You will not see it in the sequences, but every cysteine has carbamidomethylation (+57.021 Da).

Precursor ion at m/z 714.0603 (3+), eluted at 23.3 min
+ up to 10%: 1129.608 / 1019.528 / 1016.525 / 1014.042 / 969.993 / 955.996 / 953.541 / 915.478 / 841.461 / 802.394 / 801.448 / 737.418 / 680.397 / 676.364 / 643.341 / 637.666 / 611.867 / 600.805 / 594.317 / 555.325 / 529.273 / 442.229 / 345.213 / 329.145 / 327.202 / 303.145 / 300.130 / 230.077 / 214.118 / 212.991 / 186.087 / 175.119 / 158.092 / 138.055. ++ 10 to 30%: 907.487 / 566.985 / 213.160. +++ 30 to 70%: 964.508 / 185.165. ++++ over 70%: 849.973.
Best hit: IVNDPQNHLRPITLPQER (prob. 0.99)
Modified residues: none; Bonds covered: 12 of 17; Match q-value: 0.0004; Precursor neutral mass: 2139.159 Da
Fragment assignments:
- 158.092: y(1)-NH3
- 175.119: y(1)
- 185.165: a(2)
- 213.160: b(2)
- 214.118: int VN
- 230.077: int ND
- 327.202: b(3)
- 329.145: int VND
- 442.229: b(4)
- 529.273: y(4)
- 555.325: y(9)++
- 594.317: b(10)++
- 611.867: y(10)++
- 643.341: y(16)+++
- 676.364: y(17)+++
- 680.397: y(11)++
- 737.418: y(12)++
- 801.448: y(13)++
- 841.461: y(14)-NH3++
- 849.973: y(14)++
- 907.487: y(15)++
- 953.541: y(8)
- 955.996: y(16)-NH3++
- 964.508: y(16)++
- 1014.042: y(17)++

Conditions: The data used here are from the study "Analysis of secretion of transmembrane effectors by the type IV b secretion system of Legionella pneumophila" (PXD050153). The sample was obtained from Legionella pneumophila. The proteins were cleaved with trypsin. Recorded with HCD fragmentation (instrument: Q Exactive).